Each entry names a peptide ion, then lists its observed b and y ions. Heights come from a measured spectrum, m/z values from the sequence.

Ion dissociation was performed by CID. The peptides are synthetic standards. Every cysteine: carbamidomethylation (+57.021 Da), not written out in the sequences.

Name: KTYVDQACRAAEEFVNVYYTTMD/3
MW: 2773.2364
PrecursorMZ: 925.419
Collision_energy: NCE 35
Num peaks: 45
265.085 2 y2
304.158 1 b5²⁺
366.133 4 y3
368.187 1 b6²⁺
393.213 1 b3
467.181 7 y4
492.282 1 b4
561.772 2 b9²⁺
597.290 3 b10²⁺
607.309 2 b5
630.244 9 y5
632.809 5 b11²⁺
697.330 8 b12²⁺
735.367 1 b6
761.851 8 b13²⁺
793.307 24 y6
806.404 3 b7
835.386 29 b14²⁺
884.920 45 b15²⁺
892.376 6 y7
904.912 19 y15²⁺
941.941 9 b16²⁺
966.435 3 b8
984.927 1 y16²⁺
991.475 100 b17²⁺
1006.419 8 y8
1020.445 1 y17²⁺
1073.007 83 b18²⁺
1084.475 1 y18²⁺
1105.487 5 y9
1122.536 2 b9
1154.539 64 b19²⁺
1191.522 1 y20²⁺
1193.573 1 b10
1205.063 44 b20²⁺
1252.555 3 y10
1255.586 59 b21²⁺
1264.610 2 b11
1273.054 2 y21²⁺
1323.578 1 y22²⁺
1381.598 1 y11
1393.653 1 b12
1510.641 1 y12
1522.695 1 b13
1581.678 1 y13

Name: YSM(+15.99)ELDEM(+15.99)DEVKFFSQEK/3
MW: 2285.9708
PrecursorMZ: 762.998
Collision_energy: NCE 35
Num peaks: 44
246.127 1 y4²⁺
251.103 2 b2
276.155 1 y2
393.195 1 y6²⁺
398.138 6 b3
404.214 1 y3
457.243 3 y7²⁺
491.246 7 y4
506.777 4 y8²⁺
527.181 10 b4
571.298 4 y9²⁺
628.812 6 y10²⁺
638.314 8 y5
640.265 12 b5
702.329 20 y11²⁺
751.805 14 b12²⁺
755.292 7 b6
766.851 4 y12²⁺
785.383 12 y6
824.364 100 y13²⁺
825.339 6 b13²⁺
880.906 92 y14²⁺
884.334 5 b7
898.873 5 b14²⁺
913.478 15 y7
942.389 1 b15²⁺
945.427 87 y15²⁺
1006.419 4 b16²⁺
1012.546 3 y8
1018.945 57 y16²⁺
1031.370 7 b8
1062.461 34 y17²⁺
1070.940 4 b17²⁺
1141.589 2 y9
1146.397 1 b9
1256.616 1 y10
1275.439 3 b10
1374.508 2 b11
1403.651 1 y11
1502.603 1 b12
1532.694 1 y12
1647.721 1 y13
1649.671 1 b13
1796.739 1 b14

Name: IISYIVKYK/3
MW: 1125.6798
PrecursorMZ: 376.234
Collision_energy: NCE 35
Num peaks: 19
147.113 7 y1
155.592 1 y2²⁺
227.175 18 b2
269.173 3 y4²⁺
310.176 1 y2
314.207 1 b3
325.715 2 y5²⁺
407.247 3 y6²⁺
409.263 3 b7²⁺
438.271 2 y3
450.763 100 y7²⁺
477.271 2 b4
507.305 53 y8²⁺
537.340 26 y4
590.355 1 b5
650.424 5 y5
813.487 1 y6
817.518 1 b7
900.519 1 y7

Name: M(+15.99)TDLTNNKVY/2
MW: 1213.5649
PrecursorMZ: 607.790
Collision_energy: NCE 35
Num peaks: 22
182.081 8 y1
249.090 6 b2
281.150 8 y2
364.117 5 b3
409.245 6 y3
426.235 32 y7²⁺
467.719 28 b8²⁺
477.201 11 b4
483.748 3 y8²⁺
517.253 100 b9²⁺
523.287 5 y4
534.272 2 y9²⁺
578.249 7 b5
637.330 6 y5
692.292 3 b6
738.378 11 y6
806.335 3 b7
851.462 4 y7
934.430 23 b8
966.489 5 y8
1033.498 26 b9
1067.537 1 y9

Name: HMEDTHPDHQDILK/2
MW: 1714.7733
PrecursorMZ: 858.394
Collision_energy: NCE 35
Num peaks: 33
260.197 2 y2
269.107 10 b2
373.281 8 y3
398.149 4 b3
482.185 1 b8²⁺
483.256 2 y8²⁺
488.308 5 y4
513.176 30 b4
550.714 1 b9²⁺
602.309 3 y10²⁺
614.224 12 b5
614.744 12 b10²⁺
616.366 6 y5
672.257 40 b11²⁺
724.344 13 y12²⁺
728.799 63 b12²⁺
751.283 58 b6
753.425 60 y6
785.341 100 b13²⁺
789.865 24 y13²⁺
868.452 4 y7
963.362 49 b8
965.505 86 y8
1100.421 10 b9
1102.564 16 y9
1203.612 39 y10
1228.480 7 b10
1318.639 11 y11
1343.507 19 b11
1447.681 15 y12
1456.591 9 b12
1569.675 2 b13
1578.722 2 y13

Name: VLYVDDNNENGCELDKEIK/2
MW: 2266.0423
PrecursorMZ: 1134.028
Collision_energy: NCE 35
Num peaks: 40
376.223 12 b3
389.239 6 y3
475.292 3 b4
517.334 36 y4
546.274 1 y9²⁺
590.318 8 b5
603.295 1 y10²⁺
632.361 17 y5
705.345 9 b6
724.838 1 y12²⁺
745.445 15 y6
781.859 23 y13²⁺
819.388 4 b7
839.373 45 y14²⁺
874.488 13 y7
896.886 23 y15²⁺
933.431 6 b8
939.912 2 b16²⁺
946.421 60 y16²⁺
1004.434 12 b17²⁺
1027.952 100 y17²⁺
1034.519 11 y8
1060.976 8 b18²⁺
1062.474 13 b9
1084.494 17 y18²⁺
1091.540 39 y9
1176.517 3 b10
1205.583 47 y10
1233.538 3 b11
1334.626 19 y11
1393.569 2 b12
1448.669 23 y12
1522.611 5 b13
1562.712 60 y13
1635.696 5 b14
1677.738 24 y14
1750.722 17 b15
1792.765 32 y15
1878.817 2 b16
1891.834 7 y16

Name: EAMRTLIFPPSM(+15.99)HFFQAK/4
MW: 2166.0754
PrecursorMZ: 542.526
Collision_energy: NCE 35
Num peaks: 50
201.087 2 b2
218.150 1 y2
247.142 1 y4²⁺
295.142 1 b5²⁺
332.127 1 b3
337.829 2 y8³⁺
346.208 1 y3
351.684 4 b6²⁺
370.180 1 y9³⁺
389.206 2 y6²⁺
402.531 34 y10³⁺
408.226 5 b7²⁺
451.553 48 y11³⁺
462.723 1 y7²⁺
481.760 6 b8²⁺
488.229 3 b4
489.248 9 y12³⁺
493.277 3 y4
506.239 4 y8²⁺
530.286 8 b9²⁺
554.766 14 y9²⁺
560.625 1 y14³⁺
589.276 1 b5
603.292 64 y10²⁺
607.965 2 b15³⁺
612.659 1 y15³⁺
622.329 1 b11²⁺
640.345 3 y5
656.339 4 y16³⁺
674.331 2 b17³⁺
676.826 100 y11²⁺
695.846 2 b12²⁺
702.360 3 b6
733.368 72 y12²⁺
764.376 1 b13²⁺
777.404 1 y6
789.911 1 y13²⁺
815.444 3 b7
840.434 2 y14²⁺
911.444 1 b15²⁺
918.485 1 y15²⁺
924.440 1 y7
962.513 1 b8
975.474 1 b16²⁺
1011.472 1 y8
1019.524 1 y17²⁺
1059.566 1 b9
1108.524 1 y9
1205.577 1 y10
1352.646 1 y11

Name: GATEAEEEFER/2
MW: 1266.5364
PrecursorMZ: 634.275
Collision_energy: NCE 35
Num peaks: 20
230.114 9 b3
304.162 22 y2
355.161 1 y5²⁺
359.156 12 b4
430.193 23 b5
451.230 45 y3
519.722 6 y8²⁺
559.236 28 b6
570.246 73 y9²⁺
580.273 41 y4
605.765 1 y10²⁺
688.278 21 b7
709.315 63 y5
817.321 29 b8
838.358 100 y6
909.395 87 y7
964.389 23 b9
1038.438 25 y8
1093.432 28 b10
1139.485 5 y9